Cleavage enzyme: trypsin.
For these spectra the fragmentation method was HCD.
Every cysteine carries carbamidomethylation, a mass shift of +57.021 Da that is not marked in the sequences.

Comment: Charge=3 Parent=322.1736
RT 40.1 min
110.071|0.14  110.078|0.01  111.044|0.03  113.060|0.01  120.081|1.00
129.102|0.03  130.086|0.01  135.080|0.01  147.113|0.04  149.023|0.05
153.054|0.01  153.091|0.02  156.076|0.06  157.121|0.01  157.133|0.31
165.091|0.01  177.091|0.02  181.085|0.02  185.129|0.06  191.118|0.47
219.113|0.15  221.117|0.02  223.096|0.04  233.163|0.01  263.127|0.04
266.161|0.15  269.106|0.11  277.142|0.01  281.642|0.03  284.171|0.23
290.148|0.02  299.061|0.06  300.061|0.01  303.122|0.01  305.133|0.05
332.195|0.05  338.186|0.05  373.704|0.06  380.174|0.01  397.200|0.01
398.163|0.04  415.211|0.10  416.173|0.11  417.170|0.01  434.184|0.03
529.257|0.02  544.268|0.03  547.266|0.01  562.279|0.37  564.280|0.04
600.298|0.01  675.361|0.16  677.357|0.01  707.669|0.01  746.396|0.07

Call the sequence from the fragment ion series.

Precursor at m/z 322.1736 and 3+, hence neutral mass 963.499 Da.

Take water plus a proton (19.018) as the start and read the y series from the C-terminus:
y1 147.113: +128.095 = K
y2 284.171: +137.058 = H
y3 415.211: +131.040 = M
y4 562.279: +147.068 = F
y5 675.361: +113.082 = L/I
y6 746.396: +71.035 = A
Gap from the last y ion to MH+: 218.11 = a mass that would fit A + F

The b-ion series, read from the N-terminus, with a start of 1.007 (one proton):
b2 219.113: +218.106 = a mass that would fit A + F
b3 290.148: +71.035 = A

Partial sequence: (218.106 Da)ALFMHK. Any L could be I.

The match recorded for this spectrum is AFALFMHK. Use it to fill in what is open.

218.106 Da is AF, whose residues add up to 218.106.
Its calculated mass is 963.500 Da, and the precursor gives 963.499.

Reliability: very strong
Annotated peaks:
- 110.07: immonium H
- 120.08: immonium F
- 129.10: y1-H2O
- 130.09: y1-NH3
- 147.11: y1
- 157.13: AL-CO internal
- 185.13: AL internal
- 191.12: a2
- 219.11: b2
- 266.16: y2-H2O
- 269.11: MH internal
- 281.64: y4²⁺
- 284.17: y2
- 290.15: b3
- 332.20: FAL internal
- 338.19: y5²⁺
- 373.70: y6²⁺
- 397.20: y3-H2O
- 415.21: y3
- 416.17: FMH internal
- 529.26: LFMH internal
- 544.27: y4-H2O
- 562.28: y4
- 675.36: y5
- 746.40: y6